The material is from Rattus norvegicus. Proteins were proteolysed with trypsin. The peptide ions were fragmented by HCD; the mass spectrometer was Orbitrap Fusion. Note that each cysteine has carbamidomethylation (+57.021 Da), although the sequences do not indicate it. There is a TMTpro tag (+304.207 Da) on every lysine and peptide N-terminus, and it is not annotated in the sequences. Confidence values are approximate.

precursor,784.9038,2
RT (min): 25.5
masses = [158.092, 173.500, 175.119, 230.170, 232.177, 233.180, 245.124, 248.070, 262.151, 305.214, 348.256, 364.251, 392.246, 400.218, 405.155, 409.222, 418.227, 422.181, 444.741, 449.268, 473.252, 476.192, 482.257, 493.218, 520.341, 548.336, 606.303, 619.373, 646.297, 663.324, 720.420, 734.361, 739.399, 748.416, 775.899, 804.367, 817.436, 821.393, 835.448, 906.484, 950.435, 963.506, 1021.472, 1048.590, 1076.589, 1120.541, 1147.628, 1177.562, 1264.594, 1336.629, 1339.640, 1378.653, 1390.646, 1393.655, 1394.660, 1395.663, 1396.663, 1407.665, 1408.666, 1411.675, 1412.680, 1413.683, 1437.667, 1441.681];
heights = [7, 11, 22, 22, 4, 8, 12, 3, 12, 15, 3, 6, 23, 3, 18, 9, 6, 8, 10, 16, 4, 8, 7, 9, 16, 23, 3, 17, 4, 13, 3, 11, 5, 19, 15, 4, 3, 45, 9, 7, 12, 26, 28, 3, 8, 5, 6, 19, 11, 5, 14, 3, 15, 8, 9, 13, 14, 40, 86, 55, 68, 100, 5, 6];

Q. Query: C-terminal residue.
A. R = arginine.

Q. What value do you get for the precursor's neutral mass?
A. The value is 1567.793 Da, the product of (m/z − 1.00728) and 2.

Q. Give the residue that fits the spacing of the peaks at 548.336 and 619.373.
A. Peak-to-peak difference 71.037; matches alanine (A), residue mass 71.037.

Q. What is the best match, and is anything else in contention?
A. SGVAESAGLACSR, near certain

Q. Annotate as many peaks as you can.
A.
  158.092 y1-NH3
  175.119 y1
  245.124 y2-NH3
  248.070 int(CS)
  262.151 y2
  305.214 whole tag
  364.251 a1
  392.246 b1
  405.155 y3-NH3
  422.181 y3
  449.268 b2
  476.192 y4-NH3
  493.218 y4
  520.341 a3
  548.336 b3
  606.303 y5
  619.373 b4
  646.297 y6-NH3
  663.324 y6
  720.420 a5
  734.361 y7
  748.416 b5
  775.899 parent-H2O++
  804.367 y8-NH3
  817.436 b6-H2O
  821.393 y8
  835.448 b6
  906.484 b7
  950.435 y9
  963.506 b8
  1021.472 y10
  1048.590 a9
  1076.589 b9
  1120.541 y11
  1147.628 b10
  1177.562 y12

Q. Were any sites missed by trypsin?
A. None.

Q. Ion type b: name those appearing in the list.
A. b1, b2, b3, b4, b5, b6, b7, b8, b9 and b10.

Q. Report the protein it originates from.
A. Auxilin (Dnajc6, A0A0G2JY26), residues 6 to 18.